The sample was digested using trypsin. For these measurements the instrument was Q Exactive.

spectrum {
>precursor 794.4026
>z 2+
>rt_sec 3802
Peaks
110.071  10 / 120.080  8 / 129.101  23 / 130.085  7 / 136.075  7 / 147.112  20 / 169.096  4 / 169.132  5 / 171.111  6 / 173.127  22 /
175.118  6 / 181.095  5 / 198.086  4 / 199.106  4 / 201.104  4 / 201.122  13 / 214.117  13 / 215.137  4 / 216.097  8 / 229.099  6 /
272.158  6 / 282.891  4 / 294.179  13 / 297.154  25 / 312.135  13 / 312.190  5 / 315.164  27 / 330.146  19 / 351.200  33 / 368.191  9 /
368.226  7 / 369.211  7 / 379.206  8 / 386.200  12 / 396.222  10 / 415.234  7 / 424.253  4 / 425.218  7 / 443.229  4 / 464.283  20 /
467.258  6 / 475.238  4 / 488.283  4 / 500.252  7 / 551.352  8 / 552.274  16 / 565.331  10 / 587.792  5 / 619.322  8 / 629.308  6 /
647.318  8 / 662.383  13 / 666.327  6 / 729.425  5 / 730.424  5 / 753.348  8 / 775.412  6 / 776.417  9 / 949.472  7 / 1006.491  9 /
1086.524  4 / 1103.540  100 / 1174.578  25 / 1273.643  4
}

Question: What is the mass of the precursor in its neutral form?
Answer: 1586.791 Da, the result of (m/z minus 1.00728) times 2.

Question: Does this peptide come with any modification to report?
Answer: Nope.

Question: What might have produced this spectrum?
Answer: VNTVAPGPVSGTEGFR - highly likely, 90%

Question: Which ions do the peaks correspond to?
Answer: y1 175.12, y3 379.21, y7 753.35, y9 949.47, y9(2+) 475.24, y10 1006.49, y11 1103.54, y11(2+) 552.27, y12 1174.58, y12(2+) 587.79, y13 1273.64, b2 214.12, b3 315.16, y11-NH3 1086.52, b3-H2O 297.15, b4-H2O 396.22, b5-H2O 467.26, AP internal 169.10, VA internal 171.11, TV-CO internal 173.13, NT-H2O internal 198.09, TV internal 201.12, NT internal 216.10, TVA internal 272.16, PGPV internal 351.20, TVAP internal 369.21, NTVA internal 386.20, imm(F) 120.08

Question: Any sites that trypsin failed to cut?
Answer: None were missed.

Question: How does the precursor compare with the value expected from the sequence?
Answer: Theoretical m/z 794.4099; mass error -9.2 ppm.

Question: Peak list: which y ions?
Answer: y1, y3, y7, y9, y10, y11, y12 and y13.

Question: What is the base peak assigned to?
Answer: Assignment for m/z 1103.540: y11, i.e. the last 11 residues (PGPVSGTEGFR), charge 1+.